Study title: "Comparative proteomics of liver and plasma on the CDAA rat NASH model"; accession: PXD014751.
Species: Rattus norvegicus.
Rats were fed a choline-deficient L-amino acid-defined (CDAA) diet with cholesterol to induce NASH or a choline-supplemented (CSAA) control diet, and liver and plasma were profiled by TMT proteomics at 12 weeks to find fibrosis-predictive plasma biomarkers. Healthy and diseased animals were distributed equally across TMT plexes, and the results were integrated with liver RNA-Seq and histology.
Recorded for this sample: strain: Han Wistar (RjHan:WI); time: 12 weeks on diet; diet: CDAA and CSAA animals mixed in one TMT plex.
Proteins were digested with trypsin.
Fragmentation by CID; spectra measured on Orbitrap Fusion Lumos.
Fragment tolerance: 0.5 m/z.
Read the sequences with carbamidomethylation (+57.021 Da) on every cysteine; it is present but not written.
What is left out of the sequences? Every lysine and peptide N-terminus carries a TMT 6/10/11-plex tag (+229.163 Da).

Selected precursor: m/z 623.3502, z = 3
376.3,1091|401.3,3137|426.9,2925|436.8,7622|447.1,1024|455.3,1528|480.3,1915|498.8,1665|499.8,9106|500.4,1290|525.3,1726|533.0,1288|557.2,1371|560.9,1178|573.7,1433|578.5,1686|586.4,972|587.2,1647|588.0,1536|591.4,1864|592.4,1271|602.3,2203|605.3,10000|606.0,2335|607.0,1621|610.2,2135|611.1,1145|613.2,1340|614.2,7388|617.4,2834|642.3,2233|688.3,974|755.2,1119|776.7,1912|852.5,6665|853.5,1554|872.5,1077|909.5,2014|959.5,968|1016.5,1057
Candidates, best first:
1. ASAASALASGPLPDLAAR, probability 90%
Mods: only the fixed ones
Elemental formula: C78[13C]4H139N22[15N]O26
Theoretical neutral mass: 1867.0366 Da
Precursor mass error: -4.2 ppm
Share of listed intensity explained: 56%
Precursor neutral mass: 1867.029 Da
Order taken from the database: A1-A6, P13-L15, A16-R18
Fragment matches: y6 (642.3) | y8 (852.5) | y8²⁺ (426.9) | y9 (909.5) | y9²⁺ (455.3) | y10²⁺ (498.8) | b6 (688.3) | b7²⁺ (401.3) | b8 (872.5) | b8²⁺ (436.8) | b9 (959.5) | b9²⁺ (480.3) | b10 (1016.5) | b11²⁺ (557.2) | b12²⁺ (614.2) | b15²⁺ (776.7) | b10-H2O²⁺ (499.8) | y8+i (853.5)